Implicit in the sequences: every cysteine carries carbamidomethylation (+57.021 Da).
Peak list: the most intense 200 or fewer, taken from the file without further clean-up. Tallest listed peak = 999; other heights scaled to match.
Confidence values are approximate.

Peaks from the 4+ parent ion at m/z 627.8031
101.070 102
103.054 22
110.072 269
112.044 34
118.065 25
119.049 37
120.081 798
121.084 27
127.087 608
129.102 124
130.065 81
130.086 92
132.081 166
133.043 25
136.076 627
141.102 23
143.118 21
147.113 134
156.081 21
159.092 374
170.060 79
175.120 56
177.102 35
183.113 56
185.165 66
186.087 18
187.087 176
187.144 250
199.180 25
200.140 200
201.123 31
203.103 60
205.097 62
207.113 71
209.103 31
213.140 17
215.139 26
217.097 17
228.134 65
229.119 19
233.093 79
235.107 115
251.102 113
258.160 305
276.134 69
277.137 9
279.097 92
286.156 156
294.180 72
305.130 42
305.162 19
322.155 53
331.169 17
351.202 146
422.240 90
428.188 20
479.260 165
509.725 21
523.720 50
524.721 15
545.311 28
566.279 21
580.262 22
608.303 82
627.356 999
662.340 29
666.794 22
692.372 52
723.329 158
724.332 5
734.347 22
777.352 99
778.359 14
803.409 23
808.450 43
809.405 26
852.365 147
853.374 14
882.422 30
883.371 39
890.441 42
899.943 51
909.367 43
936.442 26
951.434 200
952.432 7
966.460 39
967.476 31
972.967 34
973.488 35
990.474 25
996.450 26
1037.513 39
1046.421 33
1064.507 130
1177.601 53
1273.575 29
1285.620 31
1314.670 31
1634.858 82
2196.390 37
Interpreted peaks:
147.11,y1 +K
294.18,y2 +F
351.20,y3 +G
422.24,y4 +A
479.26,y5 +G
608.30,y6 +E
723.33,y7 +D
852.37,y8 +E
951.43,y9 +V
1064.51,y10 +I
1177.60,y11 +L
1314.67,y12 +H
972.97,y18++
286.16,b2 +VW
129.10,y1-H2O
130.09,y1-NH3
803.41,y15-H2O++
890.44,y17-H2O++
258.16,a2
177.10,internal-GF-CO
186.09,internal-GAG
201.12,internal-VE-CO
205.10,internal-GF
207.11,internal-FS-CO
209.10,internal-HA
217.10,internal-FS-H2O
229.12,internal-VE
235.11,internal-FS
251.10,internal-YD-CO
276.13,internal-AGF
279.10,internal-YD
110.07,Imm-H
120.08,Imm-F
136.08,Imm-Y
159.09,Imm-W
121.08,Imm-F M+1
277.14,internal-AGF M+1
724.33,y7 M+1
853.37,y8 M+1
952.43,y9 M+1
Peptide call: VWYDFSSTHAHLIVEDEGAGFK (99%)
Calculated mass: 2507.1757 Da
Precursor error: +3.0 ppm
Cleavages seen: 14 of 21
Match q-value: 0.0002
From protein: Histidine kinase/HSP90-like ATPase domain-containing protein (TPE_1496, S6A404)
Neutral mass: 2507.183 Da
Order taken from the database: V1-W2, Y3-D4, F5-A10

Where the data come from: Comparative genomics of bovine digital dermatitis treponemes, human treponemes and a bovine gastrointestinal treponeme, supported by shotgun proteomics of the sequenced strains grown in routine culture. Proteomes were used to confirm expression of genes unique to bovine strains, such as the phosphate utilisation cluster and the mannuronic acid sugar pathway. The digesting enzyme was trypsin. The measurements were made on Q Exactive.